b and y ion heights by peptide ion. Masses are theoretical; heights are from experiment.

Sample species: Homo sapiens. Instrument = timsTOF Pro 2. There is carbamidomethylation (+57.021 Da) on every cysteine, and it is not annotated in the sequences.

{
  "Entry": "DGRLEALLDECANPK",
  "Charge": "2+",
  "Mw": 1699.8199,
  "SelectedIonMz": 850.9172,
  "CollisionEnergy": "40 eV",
  "peakList": {"329.157": [46, "b3"], "429.246": [20, "y4"], "571.283": [100, "b5"], "589.276": [33, "y5"], "642.321": [73, "b6"], "718.319": [90, "y6"], "755.405": [14, "b7"], "833.346": [50, "y7"], "868.489": [84, "b8"], "946.430": [31, "y8"], "983.516": [53, "b9"], "1059.514": [37, "y9"], "1112.558": [34, "b10"], "1259.594": [16, "y11"], "1372.678": [93, "y12"], "1457.669": [61, "b13"]}
}

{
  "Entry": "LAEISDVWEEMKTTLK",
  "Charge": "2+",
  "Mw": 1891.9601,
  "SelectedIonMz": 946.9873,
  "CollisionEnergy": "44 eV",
  "peakList": {"314.171": [100, "b3"], "427.255": [13, "b4"], "462.292": [72, "y4"], "514.287": [13, "b5"], "590.387": [14, "y5"], "629.314": [31, "b6"], "721.428": [26, "y6"], "728.383": [48, "b7"], "850.470": [32, "y7"], "979.513": [51, "y8"], "1043.504": [62, "b9"], "1165.592": [36, "y9"], "1172.547": [37, "b10"], "1264.661": [34, "y10"], "1303.588": [13, "b11"], "1379.688": [54, "y11"], "1466.720": [14, "y12"], "1579.804": [14, "y13"], "1633.778": [25, "b14"]}
}

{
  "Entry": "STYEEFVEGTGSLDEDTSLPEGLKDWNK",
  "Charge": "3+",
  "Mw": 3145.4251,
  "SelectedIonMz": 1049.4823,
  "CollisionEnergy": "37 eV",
  "peakList": {"447.235": [38, "y3"], "543.783": [38, "y9++"], "610.235": [78, "b5"], "856.372": [18, "b7"], "985.415": [18, "b8"], "1002.481": [91, "y18++"], "1081.516": [47, "y20++"], "1143.484": [42, "b10"], "1146.037": [80, "y21++"], "1195.572": [100, "y22++"], "1269.106": [53, "y23++"], "1333.627": [24, "y24++"]}
}